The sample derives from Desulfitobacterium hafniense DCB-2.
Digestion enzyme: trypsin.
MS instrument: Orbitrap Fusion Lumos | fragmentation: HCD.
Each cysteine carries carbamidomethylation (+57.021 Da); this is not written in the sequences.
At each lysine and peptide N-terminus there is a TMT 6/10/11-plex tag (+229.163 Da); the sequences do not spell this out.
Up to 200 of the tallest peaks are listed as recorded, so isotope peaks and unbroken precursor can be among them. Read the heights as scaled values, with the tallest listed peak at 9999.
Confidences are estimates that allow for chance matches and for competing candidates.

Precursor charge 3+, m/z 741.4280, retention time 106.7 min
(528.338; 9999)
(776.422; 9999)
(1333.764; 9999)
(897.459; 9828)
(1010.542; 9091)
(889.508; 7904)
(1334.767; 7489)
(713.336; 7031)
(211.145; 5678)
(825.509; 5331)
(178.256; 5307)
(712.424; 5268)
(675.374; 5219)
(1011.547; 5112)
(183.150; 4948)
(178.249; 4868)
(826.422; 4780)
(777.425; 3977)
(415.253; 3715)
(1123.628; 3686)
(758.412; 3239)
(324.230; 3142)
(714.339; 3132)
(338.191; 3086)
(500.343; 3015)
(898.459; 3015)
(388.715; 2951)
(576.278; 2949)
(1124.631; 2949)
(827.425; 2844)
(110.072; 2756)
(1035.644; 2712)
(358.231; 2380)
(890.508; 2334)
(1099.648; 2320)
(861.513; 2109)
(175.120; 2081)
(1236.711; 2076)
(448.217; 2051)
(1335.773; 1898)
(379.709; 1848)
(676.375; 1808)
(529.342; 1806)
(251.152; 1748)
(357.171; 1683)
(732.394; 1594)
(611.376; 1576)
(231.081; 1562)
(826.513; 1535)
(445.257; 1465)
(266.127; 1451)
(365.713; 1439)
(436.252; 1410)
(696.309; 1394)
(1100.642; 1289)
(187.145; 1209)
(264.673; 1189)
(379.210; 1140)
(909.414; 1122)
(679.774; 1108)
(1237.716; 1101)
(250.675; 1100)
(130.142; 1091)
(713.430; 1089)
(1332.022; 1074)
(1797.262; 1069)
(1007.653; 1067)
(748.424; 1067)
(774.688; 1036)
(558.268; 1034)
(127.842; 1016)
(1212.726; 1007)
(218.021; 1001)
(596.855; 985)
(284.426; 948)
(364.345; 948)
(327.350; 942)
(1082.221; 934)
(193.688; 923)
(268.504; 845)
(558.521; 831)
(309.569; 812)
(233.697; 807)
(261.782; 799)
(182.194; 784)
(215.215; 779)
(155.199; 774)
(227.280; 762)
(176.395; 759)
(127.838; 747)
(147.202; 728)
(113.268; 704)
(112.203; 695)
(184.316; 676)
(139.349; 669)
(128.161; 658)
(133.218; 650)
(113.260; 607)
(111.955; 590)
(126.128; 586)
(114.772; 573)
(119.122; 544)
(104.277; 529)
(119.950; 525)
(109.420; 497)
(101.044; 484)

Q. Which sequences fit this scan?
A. QGIM(+15.99)TLPLILALHQSGER
Conf.: very strong, 99%
Other candidates: nothing close

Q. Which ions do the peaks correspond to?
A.
- 110.072: immonium H
- 126.128: reporter
- 130.142: reporter
- 175.120: y1
- 183.150: internal LP-28
- 211.145: internal LP
- 251.152: internal LH
- 266.127: internal HQ
- 324.230: internal LPL
- 357.171: y6^2
- 358.231: b1
- 379.210: internal LHQ
- 415.253: b2
- 448.217: y4
- 500.343: a3
- 528.338: b3
- 529.342: b3 isotope
- 558.268: y5-18
- 576.278: y5
- 611.376: b4-64
- 675.374: b4
- 676.375: b4 isotope
- 696.309: y6-17
- 712.424: b5-64
- 713.336: y6
- 713.430: b5-64 isotope
- 714.339: y6 isotope
- 748.424: a5
- 758.412: b5-18
- 776.422: b5
- 777.425: b5 isotope
- 825.509: b6-64
- 826.422: y7
- 826.513: b6-64 isotope
- 827.425: y7 isotope
- 861.513: a6
- 889.508: b6
- 890.508: b6 isotope
- 897.459: y8
- 898.459: y8 isotope
- 1010.542: y9
- 1011.547: y9 isotope
- 1035.644: b8-64
- 1099.648: b8
- 1100.642: b8 isotope
- 1123.628: y10
- 1124.631: y10 isotope
- 1212.726: b9
- 1236.711: y11
- 1237.716: y11 isotope
- 1333.764: y12
- 1334.767: y12 isotope
- 1335.773: y12 2nd isotope

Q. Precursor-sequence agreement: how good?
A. +7.5 ppm, based on a calculated m/z of 741.4225.

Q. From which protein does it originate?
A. Polyprenyl synthetase (Dhaf_3361, B8G2M9), residues 233 to 250.